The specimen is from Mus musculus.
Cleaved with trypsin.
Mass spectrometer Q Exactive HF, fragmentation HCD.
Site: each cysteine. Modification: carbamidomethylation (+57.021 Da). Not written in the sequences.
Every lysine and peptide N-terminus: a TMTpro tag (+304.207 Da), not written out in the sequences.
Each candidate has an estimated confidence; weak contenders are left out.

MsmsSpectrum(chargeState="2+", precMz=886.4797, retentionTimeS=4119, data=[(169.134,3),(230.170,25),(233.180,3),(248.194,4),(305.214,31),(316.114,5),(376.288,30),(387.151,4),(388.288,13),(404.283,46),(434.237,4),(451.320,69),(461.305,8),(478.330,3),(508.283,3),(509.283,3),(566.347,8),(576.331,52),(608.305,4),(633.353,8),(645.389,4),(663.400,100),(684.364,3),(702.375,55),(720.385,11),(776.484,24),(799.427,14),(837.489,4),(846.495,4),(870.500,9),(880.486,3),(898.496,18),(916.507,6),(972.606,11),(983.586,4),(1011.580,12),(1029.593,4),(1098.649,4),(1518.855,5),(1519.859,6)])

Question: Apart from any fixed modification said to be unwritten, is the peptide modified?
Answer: Affirmative: phosphorylation on S5.

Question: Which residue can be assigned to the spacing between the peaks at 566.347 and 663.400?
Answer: The spacing of 97.053 matches proline (P), whose residue mass is 97.053.

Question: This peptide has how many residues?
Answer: Length: 11 residues.

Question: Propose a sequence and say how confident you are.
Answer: VGDGS(ph)PVLPDK (confidence 0.99)

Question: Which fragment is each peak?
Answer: 451.320 y1; 566.347 y2; 663.400 y3; 776.484 y4; 972.606 y6; 404.283 b1; 461.305 b2; 576.331 b3; 633.353 b4; 645.389 y3-H2O; 1098.649 y8-H3PO4; 702.375 b5-H3PO4; 799.427 b6-H3PO4; 898.496 b7-H3PO4; 1011.580 b8-H3PO4; 376.288 a1; 837.489 p-H3PO4++; 305.214 whole tag

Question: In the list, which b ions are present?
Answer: b1, b2, b3 and b4.